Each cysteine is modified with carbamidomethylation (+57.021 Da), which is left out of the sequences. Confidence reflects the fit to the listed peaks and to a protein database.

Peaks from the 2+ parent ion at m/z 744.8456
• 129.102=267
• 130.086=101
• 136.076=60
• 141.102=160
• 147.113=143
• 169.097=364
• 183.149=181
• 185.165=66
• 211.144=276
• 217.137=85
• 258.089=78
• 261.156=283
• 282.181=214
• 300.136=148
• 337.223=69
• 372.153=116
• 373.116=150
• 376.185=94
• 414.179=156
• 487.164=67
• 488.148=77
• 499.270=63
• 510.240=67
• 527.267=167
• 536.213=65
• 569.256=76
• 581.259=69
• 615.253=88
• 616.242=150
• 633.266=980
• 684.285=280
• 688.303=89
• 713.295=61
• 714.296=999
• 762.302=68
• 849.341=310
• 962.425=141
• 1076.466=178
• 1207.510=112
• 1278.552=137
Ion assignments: 633.266 y5 | 169.097 int(PA) | 849.341 y7 | 261.156 y2 | 211.144 b2 | 129.102 y1-H2O | 282.181 b3 | 183.149 a2 | 1076.466 y9 | 527.267 b5 | 141.102 int(PA-CO) | 414.179 int(PAMN) | 616.242 y5-NH3 | 373.116 int(PCD) | 300.136 int(PAM) | 147.113 y1 | 962.425 y8 | 1278.552 y11 | 1207.510 y10 | 130.086 y1-NH3 | 376.185 y3 | 688.303 y12 2+ | 615.253 y5-H2O | 258.089 int(PC) | 762.302 y6 | 510.240 b5-NH3 | 487.164 int(PCDN) | 536.213 y4 | 499.270 a5
Top candidate: LPAMNLSEPCDNK (confidence 0.99)
Chemical formula: C61H101N17O22S2; Precursor mass error: +1.2 ppm; Protein match: DNA-(apurinic or apyrimidinic site) endonuclease (APE1, O97240); Measured neutral mass: 1487.677 Da; Order not shown by the fragments: none

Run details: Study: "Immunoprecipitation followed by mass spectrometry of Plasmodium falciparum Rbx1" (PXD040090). The sample under study is from Plasmodium falciparum 3D7. Conditions of this sample: treatment: Myc-Trap immunoprecipitation; extract: anti-Myc immunoprecipitate eluate. Cleavage enzyme: trypsin. The mass spectrometer used was Q Exactive HF, with HCD as the fragmentation method.